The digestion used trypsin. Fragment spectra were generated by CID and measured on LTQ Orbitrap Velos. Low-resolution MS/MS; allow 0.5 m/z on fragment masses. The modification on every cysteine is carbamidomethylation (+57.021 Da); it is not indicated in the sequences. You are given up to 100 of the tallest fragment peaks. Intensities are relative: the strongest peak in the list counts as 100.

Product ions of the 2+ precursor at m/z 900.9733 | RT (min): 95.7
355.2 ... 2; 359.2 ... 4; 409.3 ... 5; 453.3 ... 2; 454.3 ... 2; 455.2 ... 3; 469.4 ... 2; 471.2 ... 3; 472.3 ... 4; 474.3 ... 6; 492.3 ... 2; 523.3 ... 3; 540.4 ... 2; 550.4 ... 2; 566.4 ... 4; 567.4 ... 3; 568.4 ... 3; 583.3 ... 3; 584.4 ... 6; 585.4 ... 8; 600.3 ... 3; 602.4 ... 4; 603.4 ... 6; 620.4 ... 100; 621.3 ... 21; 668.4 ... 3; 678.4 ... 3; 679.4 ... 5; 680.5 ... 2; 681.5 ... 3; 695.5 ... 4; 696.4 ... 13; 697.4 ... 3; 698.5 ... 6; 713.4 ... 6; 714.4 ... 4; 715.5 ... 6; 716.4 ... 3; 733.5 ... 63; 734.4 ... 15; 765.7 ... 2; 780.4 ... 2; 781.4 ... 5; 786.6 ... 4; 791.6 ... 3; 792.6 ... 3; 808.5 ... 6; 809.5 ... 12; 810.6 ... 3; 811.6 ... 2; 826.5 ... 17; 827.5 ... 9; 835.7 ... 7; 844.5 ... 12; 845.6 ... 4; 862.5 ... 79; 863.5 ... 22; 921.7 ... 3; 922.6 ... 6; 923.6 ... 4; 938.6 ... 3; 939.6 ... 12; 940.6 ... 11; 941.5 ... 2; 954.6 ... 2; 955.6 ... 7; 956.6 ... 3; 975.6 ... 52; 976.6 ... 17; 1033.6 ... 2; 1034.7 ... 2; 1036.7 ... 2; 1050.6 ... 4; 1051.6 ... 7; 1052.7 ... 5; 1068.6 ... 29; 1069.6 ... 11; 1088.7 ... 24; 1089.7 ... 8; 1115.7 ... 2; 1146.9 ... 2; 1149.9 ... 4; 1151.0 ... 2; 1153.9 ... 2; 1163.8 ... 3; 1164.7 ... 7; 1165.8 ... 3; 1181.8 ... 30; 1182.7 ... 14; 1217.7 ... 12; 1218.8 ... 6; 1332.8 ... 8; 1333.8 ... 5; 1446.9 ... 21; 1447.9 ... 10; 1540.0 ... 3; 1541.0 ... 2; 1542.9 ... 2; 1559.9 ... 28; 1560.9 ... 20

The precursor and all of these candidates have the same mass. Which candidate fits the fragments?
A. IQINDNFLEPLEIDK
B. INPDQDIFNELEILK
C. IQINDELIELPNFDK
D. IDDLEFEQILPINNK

C, i.e. IQINDELIELPNFDK. b and y ions matched: 14 for A, 3 for B, 22 for C and 10 for D.

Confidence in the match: 99%
Marked peaks:
* 355.2 = b3
* 409.3 = y3
* 469.4 = b4
* 523.3 = y4
* 566.4 = b5-H2O
* 584.4 = b5
* 602.4 = y5-H2O
* 603.4 = y5-NH3
* 620.4 = y5
* 621.3 = y5 iso1
* 695.5 = b6-H2O
* 696.4 = b6-NH3
* 697.4 = b6-NH3 iso1
* 713.4 = b6
* 715.5 = y6-H2O
* 733.5 = y6
* 734.4 = y6 iso1
* 808.5 = b7-H2O
* 809.5 = b7-NH3
* 810.6 = b7-NH3 iso1
* 826.5 = b7
* 827.5 = b7 iso1
* 844.5 = y7-H2O or y14^2+
* 862.5 = y7
* 863.5 = y7 iso1
* 921.7 = b8-H2O
* 922.6 = b8-NH3
* 923.6 = b8-NH3 iso1
* 939.6 = b8
* 975.6 = y8
* 976.6 = y8 iso1
* 1050.6 = b9-H2O
* 1051.6 = b9-NH3
* 1052.7 = b9-NH3 iso1
* 1068.6 = b9
* 1069.6 = b9 iso1
* 1088.7 = y9
* 1089.7 = y9 iso1
* 1164.7 = b10-NH3
* 1165.8 = b10-NH3 iso1
* 1181.8 = b10
* 1182.7 = b10 iso1
* 1217.7 = y10
* 1218.8 = y10 iso1
* 1332.8 = y11
* 1333.8 = y11 iso1
* 1446.9 = y12
* 1447.9 = y12 iso1
* 1542.9 = y13-NH3
* 1559.9 = y13
* 1560.9 = y13 iso1